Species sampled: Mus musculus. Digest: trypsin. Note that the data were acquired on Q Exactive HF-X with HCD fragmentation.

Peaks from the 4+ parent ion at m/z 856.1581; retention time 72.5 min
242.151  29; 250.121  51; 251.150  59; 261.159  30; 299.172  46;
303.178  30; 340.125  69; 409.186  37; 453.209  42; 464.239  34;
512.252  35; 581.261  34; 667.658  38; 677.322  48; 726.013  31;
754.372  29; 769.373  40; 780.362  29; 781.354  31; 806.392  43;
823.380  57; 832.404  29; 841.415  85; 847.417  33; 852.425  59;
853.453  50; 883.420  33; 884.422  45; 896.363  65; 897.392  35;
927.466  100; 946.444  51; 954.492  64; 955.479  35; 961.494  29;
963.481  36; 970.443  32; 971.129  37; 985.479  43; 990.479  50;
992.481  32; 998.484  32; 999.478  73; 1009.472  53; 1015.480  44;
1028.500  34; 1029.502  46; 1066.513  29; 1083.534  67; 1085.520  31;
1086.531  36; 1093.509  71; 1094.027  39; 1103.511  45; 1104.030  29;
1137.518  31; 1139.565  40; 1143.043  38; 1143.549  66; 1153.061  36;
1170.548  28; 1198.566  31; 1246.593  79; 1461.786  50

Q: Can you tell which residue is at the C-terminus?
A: That is lysine (K).

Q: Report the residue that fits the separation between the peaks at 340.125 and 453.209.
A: Subtraction gives 113.084, which matches the residue mass of leucine or isoleucine (L/I) (113.084).

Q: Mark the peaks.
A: y(7) 841.415, y(10) 1246.593, y(17)++ 1093.509, b(3) 340.125, y(9) 1083.534, y(18)++ isotope 1143.549, b(8) 896.363, y(8) 954.492, b(20)+++ 823.380, b(9) 1009.472, y(2) 250.121, b(16)++ 946.444, y(24)+++ 990.479, b(4) 453.209, y(18)++ 1143.043, y(4) 512.252, b(5) 581.261, b(18)+++ 726.013, b(7) 781.354, y(19)-NH3++ 1198.566, b(10) 1137.518, y(6) 754.372, b(19)+++ 780.362, y(9)-NH3 1066.513

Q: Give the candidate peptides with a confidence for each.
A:
1. DSHLQEADLQVEQNRQHFYELSLEYVCK | 0.99

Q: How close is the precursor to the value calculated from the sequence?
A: Theoretical m/z = 856.1584, thus error = -0.3 ppm.

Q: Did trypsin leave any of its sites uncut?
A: No cut occurred after R15, so the count is 1.